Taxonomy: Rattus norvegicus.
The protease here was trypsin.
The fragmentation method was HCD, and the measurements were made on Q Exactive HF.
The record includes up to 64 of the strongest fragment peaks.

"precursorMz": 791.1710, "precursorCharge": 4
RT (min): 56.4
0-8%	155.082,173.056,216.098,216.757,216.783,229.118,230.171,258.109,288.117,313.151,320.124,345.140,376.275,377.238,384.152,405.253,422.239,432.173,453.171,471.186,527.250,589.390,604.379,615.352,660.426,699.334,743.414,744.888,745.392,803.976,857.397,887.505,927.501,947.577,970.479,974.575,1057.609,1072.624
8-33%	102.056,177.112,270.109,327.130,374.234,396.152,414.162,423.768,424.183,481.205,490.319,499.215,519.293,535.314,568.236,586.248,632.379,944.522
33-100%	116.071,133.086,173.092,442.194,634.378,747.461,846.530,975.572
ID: [+229.1629]-FSAVLVEPPPLNLPSAGLSSQELSGPGDGP (prob. 99%)
Elemental formula: C139[13C]4H226N33[15N]O46
Calculated monoisotopic mass: 3160.6495 Da
Matched intensity: 75%
Bond coverage: 15 of 29
Order not shown by the fragments: S2-A3, P9-E22
Assignments: 975.572 is b7, 747.461 is b5, 634.378 is b4, 442.194 is y5, 846.530 is b6, 173.092 is y2, 116.071 is y1, 632.379 is int. PPPLNL, 327.130 is y4-H2O, 499.215 is y6, 535.314 is b3, 270.109 is y3-H2O, 424.183 is y5-H2O, 481.205 is y6-H2O, 519.293 is int. PPPLN, 586.248 is y7, 568.236 is y7-H2O, 102.056 is E immonium, 405.253 is int. PPPL, 173.056 is int. GD, 229.118 is int. VE, 345.140 is y4, 155.082 is y2-H2O, 947.577 is a7, 422.239 is int. PPLN, 258.109 is int. QE, 1072.624 is b8, 377.238 is b1, 216.098 is int. SQ, 699.334 is y8, 432.173 is int. SSQE, 313.151 is int. PSAG, 288.117 is y3, 230.171 is whole tag